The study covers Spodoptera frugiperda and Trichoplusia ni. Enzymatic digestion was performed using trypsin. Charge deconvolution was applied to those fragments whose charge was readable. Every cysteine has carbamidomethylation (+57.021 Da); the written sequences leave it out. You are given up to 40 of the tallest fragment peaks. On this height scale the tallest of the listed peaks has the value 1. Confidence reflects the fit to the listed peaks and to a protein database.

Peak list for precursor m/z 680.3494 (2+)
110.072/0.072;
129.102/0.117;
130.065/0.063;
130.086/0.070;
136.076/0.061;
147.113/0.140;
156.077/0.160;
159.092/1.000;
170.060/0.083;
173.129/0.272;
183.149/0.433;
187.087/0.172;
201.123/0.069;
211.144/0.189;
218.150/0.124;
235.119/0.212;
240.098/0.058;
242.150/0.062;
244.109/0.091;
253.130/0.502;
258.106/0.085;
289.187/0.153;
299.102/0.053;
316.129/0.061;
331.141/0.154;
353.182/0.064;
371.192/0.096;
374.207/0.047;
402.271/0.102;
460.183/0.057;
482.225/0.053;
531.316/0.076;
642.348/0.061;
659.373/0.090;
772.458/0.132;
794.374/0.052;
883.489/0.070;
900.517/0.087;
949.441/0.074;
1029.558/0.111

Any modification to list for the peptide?
Nope.

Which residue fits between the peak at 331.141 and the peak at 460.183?
gap=129.042; residue=glutamate (E); residue mass=129.043

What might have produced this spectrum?
SGWEQLQELAAK (high, 99%)

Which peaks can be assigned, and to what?
y1 147.11; y2 218.15; y3 289.19; y4 402.27; y5 531.32; y6 659.37; y7 772.46; y8 900.52; y9 1029.56; b3 331.14; b4 460.18; y1-H2O 129.10; y1-NH3 130.09; y2-NH3 201.12; y6-NH3 642.35; y8-NH3 883.49; int QL 242.15; int GW 244.11; int WE 316.13; int EQL-H2O 353.18; int EQL 371.19; immonium W 159.09